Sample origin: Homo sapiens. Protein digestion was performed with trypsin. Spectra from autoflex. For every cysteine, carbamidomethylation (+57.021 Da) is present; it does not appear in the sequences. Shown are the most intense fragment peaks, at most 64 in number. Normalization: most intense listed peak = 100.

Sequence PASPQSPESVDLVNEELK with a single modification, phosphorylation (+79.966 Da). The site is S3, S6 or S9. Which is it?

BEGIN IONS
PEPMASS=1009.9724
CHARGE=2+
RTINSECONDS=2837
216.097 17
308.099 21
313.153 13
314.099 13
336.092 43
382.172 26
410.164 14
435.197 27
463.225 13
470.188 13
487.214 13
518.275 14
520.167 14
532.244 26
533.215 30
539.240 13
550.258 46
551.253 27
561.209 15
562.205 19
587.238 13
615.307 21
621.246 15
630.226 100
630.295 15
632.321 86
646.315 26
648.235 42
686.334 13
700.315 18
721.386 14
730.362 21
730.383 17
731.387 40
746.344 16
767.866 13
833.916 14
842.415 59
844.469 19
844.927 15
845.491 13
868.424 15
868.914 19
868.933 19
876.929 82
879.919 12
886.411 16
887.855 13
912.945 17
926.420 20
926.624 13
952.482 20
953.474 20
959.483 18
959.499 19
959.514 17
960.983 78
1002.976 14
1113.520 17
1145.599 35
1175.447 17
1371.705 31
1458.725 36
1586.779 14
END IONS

Take b3 at 336.092, y15++ at 842.415 and y13 at 1458.725: this evidence fits S3 and not S6. b3 at 336.092, b6 at 648.235 and y15++ at 842.415 can be explained by S3 but not by S9. Result: site S3, PAS[Phospho]PQSPESVDLVNEELK.

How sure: almost certain
Assigned peaks:
internal QS	216.097
a3	308.099
b3	336.092
b5-H3PO4	463.225
y4	518.275
internal PQSPE	539.240
b6-H3PO4	550.258
b5	561.209
b6-H2O	630.226
y5	632.321
b6	648.235
y6	731.387
y15-NH3++	833.916
y15++	842.415
y7	844.469
y16-H3PO4++	876.929
y8	959.499
prec-H3PO4++	960.983
y10	1145.599
b11	1175.447
y12	1371.705
y13	1458.725
y14	1586.779